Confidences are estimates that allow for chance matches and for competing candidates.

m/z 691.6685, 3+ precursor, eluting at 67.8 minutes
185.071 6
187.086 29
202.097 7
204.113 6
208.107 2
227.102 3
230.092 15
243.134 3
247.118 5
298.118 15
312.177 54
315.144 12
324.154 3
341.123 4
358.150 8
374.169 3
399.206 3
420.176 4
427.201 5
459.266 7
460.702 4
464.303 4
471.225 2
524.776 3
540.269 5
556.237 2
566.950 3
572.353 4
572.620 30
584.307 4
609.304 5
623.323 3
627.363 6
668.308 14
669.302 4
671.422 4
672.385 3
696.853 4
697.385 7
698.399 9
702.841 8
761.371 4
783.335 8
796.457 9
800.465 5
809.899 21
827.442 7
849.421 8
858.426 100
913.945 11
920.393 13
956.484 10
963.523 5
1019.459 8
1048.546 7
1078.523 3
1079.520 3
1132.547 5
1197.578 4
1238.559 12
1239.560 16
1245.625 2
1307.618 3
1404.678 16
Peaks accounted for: a1 = 202.10; int PE = 227.10; b1 = 230.09; y2 = 312.18; int PPE = 324.15; b2-NH3 = 341.12; b2 = 358.15; int PEF = 374.17; y3 = 427.20; y8^2 = 460.70; int PPEF = 471.23; y14^3 = 540.27; y15^3 = 572.62; int PPEFL = 584.31; y11^2 = 623.32; y6 = 668.31; y12^2 = 696.85; int PPEFLL = 697.39; y13^2 = 761.37; y7 = 783.34; y14^2 = 809.90; y15-H2O^2 = 849.42; y15^2 = 858.43; y16-NH3^2 = 913.95; y8 = 920.39; y9 = 1019.46; y10 = 1132.55; y11 = 1245.63
Proposed sequence: [+43.0058]-WQPPEFLLVHDSGPDHR, secure, 99%
Theoretical neutral mass: 2071.9864 Da
Share of listed intensity explained: 59%
Bond coverage: 13 of 16
From protein: Protein SON (SON, P18583)
Location: 2385-2401
Organism: Homo sapiens
Order not shown by the fragments: S12-P14, H16-R17

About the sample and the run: The sample was prepared from Homo sapiens. The study examines how HER2-positive BT-474 breast cancer cells respond to the kinase inhibitor lapatinib and how kinome reprogramming and signalling rewiring arise in an established lapatinib-resistant cell line model. Proteome, kinome and phosphoproteome were profiled by mass spectrometry in three biological replicates. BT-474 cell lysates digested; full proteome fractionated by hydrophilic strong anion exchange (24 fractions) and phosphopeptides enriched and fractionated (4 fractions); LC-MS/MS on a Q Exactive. Sample conditions: strain: BT-474; material: cultured breast cancer cells; extract: full proteome, hydrophilic strong anion exchange fractionation; fraction: 20. The digest was prepared with trypsin. The data were collected using HCD fragmentation.